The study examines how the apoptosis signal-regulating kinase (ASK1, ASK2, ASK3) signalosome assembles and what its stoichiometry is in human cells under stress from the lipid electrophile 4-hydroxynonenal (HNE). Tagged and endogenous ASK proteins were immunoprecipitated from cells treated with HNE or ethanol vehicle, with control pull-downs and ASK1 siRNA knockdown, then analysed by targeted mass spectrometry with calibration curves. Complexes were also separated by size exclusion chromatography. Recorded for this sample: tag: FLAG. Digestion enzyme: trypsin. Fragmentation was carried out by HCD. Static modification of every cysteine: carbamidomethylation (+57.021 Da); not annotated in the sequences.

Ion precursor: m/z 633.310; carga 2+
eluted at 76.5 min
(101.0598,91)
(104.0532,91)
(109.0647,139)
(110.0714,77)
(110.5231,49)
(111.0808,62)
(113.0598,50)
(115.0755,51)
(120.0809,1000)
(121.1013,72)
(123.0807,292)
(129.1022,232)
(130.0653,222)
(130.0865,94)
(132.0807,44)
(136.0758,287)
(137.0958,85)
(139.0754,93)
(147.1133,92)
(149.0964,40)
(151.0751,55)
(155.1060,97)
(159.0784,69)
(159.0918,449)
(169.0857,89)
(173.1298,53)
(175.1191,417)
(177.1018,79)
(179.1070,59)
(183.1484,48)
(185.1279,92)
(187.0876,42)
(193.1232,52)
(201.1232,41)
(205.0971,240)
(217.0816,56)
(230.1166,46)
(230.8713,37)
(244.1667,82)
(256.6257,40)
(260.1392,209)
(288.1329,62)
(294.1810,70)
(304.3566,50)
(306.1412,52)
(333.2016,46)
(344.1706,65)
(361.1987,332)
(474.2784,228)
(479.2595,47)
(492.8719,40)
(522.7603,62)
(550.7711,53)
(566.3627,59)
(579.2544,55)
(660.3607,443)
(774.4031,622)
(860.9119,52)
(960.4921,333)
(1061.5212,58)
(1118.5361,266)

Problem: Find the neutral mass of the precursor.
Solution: Take the m/z, subtract 1.00728, multiply what remains by 2, and you get 1264.605 Da.

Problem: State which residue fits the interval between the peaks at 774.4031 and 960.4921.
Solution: The peaks are 186.0890 apart, matching tryptophan (W) with residue mass 186.0793.

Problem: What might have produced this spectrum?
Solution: FGTWNWIWR (highly likely)

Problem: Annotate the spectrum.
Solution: 175.1191 is y1 | 361.1987 is y2 | 474.2784 is y3 | 660.3607 is y4 | 774.4031 is y5 | 960.4921 is y6 | 1061.5212 is y7 | 1118.5361 is y8 | 205.0971 is b2 | 306.1412 is b3 | 344.1706 is y2-NH3 | 522.7603 is y7-NH3 2+ | 550.7711 is y8-H2O 2+ | 187.0876 is b2-H2O | 288.1329 is b3-H2O | 177.1018 is a2 | 120.0809 is imm(F) | 159.0918 is imm(W)

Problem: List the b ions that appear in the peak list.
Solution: b2 and b3.

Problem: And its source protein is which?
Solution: Dehydrodolichyl diphosphate synthase complex subunit NUS1 (NUS1, Q96E22), residues 30 to 38.

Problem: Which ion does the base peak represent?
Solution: m/z 120.0809 is assigned as imm(F), that is, the immonium ion of phenylalanine.